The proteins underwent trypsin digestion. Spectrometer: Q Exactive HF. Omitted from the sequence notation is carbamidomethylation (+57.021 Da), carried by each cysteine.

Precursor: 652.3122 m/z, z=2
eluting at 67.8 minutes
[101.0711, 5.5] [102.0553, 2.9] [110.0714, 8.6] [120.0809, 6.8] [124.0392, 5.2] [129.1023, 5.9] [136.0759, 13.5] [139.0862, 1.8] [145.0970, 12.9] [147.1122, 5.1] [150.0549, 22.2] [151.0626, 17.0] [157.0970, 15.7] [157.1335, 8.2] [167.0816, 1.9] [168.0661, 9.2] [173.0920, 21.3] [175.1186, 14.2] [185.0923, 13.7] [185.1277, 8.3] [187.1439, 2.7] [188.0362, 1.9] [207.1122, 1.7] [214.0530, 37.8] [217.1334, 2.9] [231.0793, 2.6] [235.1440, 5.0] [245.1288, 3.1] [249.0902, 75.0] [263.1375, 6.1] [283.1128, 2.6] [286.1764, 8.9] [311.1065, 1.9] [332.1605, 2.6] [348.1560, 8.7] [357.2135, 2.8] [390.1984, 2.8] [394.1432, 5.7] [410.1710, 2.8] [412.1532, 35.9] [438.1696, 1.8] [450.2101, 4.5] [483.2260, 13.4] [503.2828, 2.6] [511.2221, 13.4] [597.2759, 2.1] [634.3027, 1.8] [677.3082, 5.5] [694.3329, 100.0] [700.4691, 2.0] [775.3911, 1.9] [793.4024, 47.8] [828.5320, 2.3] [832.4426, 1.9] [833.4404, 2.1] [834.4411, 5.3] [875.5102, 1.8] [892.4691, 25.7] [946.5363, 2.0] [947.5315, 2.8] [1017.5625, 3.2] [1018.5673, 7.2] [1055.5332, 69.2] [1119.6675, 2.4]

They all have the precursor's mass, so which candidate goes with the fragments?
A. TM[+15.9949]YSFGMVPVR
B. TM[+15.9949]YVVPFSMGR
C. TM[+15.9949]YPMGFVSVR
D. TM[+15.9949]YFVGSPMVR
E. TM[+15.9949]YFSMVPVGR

B fits best.

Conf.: secure
Peak annotations:
| m/z | ion |
|---|---|
| 120.0809 | imm F |
| 136.0759 | imm Y |
| 175.1186 | y1 |
| 185.0923 | b2-CH4SO |
| 217.1334 | PF-CO internal |
| 231.0793 | b2-H2O |
| 235.1440 | YV-CO internal |
| 245.1288 | PF internal |
| 249.0902 | b2 |
| 263.1375 | YV internal |
| 283.1128 | M[+15.9949]Y-CO internal |
| 311.1065 | M[+15.9949]Y internal |
| 332.1605 | PFS internal |
| 348.1560 | b3-CH4SO |
| 394.1432 | b3-H2O |
| 410.1710 | M[+15.9949]YV internal |
| 412.1532 | b3 |
| 450.2101 | y4 |
| 483.2260 | a4 |
| 511.2221 | b4 |
| 597.2759 | y5 |
| 677.3082 | y6-NH3 |
| 694.3329 | y6 |
| 775.3911 | y7-H2O |
| 793.4024 | y7 |
| 892.4691 | y8 |
| 1055.5332 | y9 |